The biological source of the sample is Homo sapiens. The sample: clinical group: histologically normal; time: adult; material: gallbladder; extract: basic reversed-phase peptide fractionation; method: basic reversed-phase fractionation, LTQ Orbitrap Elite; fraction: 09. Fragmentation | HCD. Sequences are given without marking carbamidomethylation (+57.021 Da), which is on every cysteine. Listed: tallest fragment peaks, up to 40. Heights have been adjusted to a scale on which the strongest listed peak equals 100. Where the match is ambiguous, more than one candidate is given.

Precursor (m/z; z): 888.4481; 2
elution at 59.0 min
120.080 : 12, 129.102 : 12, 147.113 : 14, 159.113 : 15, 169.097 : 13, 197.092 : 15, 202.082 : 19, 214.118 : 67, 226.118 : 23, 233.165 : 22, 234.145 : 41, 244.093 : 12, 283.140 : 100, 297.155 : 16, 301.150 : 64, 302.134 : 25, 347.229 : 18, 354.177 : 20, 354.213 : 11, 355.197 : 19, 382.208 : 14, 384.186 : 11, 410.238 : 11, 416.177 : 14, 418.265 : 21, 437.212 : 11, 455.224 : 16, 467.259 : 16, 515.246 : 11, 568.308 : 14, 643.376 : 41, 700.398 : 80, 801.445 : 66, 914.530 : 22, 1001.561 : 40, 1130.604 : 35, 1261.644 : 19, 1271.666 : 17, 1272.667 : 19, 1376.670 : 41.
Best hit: VNSVDMESLTGPQAISK
Confidence: high
Mods: none | Theoretical neutral mass: 1774.8771 Da | Share of listed intensity explained: 82%
Matched peaks: 147.11: y1, 234.15: y2, 347.23: y3, 418.27: y4, 643.38: y6, 700.40: y7, 801.45: y8, 914.53: y9, 1001.56: y10, 1130.60: y11, 1261.64: y12, 1376.67: y13, 214.12: b2, 301.15: b3, 515.25: b5, 129.10: y1-H2O, 197.09: b2-NH3, 283.14: b3-H2O, 382.21: b4-H2O, 202.08: internal-NS, 226.12: internal-PQ, 297.16: internal-PQA, 302.13: internal-SVD, 354.18: internal-GPQA, 384.19: internal-TGPQ, 410.24: internal-PQAI, 416.18: internal-NSVD